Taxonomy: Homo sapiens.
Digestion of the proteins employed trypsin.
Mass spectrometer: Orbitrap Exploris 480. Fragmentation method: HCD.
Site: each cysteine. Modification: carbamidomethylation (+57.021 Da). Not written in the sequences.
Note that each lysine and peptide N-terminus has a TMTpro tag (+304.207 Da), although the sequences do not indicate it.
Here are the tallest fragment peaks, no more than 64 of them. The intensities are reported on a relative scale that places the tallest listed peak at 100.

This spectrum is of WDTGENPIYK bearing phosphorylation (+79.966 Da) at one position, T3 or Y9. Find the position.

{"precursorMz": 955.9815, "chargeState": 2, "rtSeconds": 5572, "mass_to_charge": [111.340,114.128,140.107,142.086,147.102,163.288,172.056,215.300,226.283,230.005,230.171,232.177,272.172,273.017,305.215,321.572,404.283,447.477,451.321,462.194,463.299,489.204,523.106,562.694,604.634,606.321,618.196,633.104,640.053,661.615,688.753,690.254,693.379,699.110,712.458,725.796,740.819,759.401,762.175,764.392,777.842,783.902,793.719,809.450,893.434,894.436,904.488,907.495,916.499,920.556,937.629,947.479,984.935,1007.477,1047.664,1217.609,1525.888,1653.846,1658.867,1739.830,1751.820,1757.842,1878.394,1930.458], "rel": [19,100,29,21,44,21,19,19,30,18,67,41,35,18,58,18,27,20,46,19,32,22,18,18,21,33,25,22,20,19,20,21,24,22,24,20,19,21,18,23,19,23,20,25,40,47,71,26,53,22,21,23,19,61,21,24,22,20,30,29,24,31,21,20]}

Modification site Y9, peptide WDTGENPIY[+79.9663]K. It is Y9, and not T3, that fits b5 at 893.434, y4 at 904.488 and b6 at 1007.477.

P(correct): 99%
Annotated peaks: 451.32 -> y1, 904.49 -> y4, 606.32 -> b2, 764.39 -> b4, 893.43 -> b5, 1007.48 -> b6, 1217.61 -> b8, 463.30 -> a1, 305.22 -> whole tag